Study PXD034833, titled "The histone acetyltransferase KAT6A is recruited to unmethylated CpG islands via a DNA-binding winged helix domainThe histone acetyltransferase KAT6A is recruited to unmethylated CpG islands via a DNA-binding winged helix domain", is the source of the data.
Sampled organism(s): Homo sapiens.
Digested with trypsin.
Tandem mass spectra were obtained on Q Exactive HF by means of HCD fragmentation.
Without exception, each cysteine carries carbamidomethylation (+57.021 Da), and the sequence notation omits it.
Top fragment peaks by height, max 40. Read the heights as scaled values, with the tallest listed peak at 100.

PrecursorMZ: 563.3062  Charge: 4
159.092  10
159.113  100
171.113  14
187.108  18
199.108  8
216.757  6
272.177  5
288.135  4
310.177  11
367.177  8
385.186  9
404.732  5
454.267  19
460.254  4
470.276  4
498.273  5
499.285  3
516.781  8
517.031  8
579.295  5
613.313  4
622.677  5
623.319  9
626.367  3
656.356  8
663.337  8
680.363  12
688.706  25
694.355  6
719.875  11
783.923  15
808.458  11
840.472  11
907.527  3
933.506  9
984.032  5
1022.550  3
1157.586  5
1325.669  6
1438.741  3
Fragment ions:
imm(W)	159.092
a2	159.113
internal PT-CO	171.113
b2	187.108
internal PT	199.108
internal TW	288.135
y2	310.177
internal PTW-H2O	367.177
internal PTW	385.186
y6 2+	404.732
y7 2+	454.267
internal PTWL	498.273
internal KEQI	499.285
y17 4+	516.781
y17 4+ isotope	517.031
y15 3+	622.677
internal PTWLK	626.367
y16 3+	656.356
y11 2+	663.337
y5	680.363
y17 3+	688.706
y12 2+	719.875
y13 2+	783.923
y6	808.458
y14 2+	840.472
y7	907.527
y15 2+	933.506
y16 2+	984.032
y8	1022.550
y11	1325.669
y12	1438.741
Putative peptide: SVPTWLKLTSDDVKEQIYK
Reliability: 99%
Next best: none
Calculated monoisotopic mass: 2249.1943 Da
Error: +0.6 ppm
Intensity explained: 89%
Backbone bonds with an ion: 12 of 18
Taxon: Homo sapiens
Precursor neutral mass: 2249.196 Da
Order not shown by the fragments: S1-V2, T9-D11, E15-I17, Y18-K19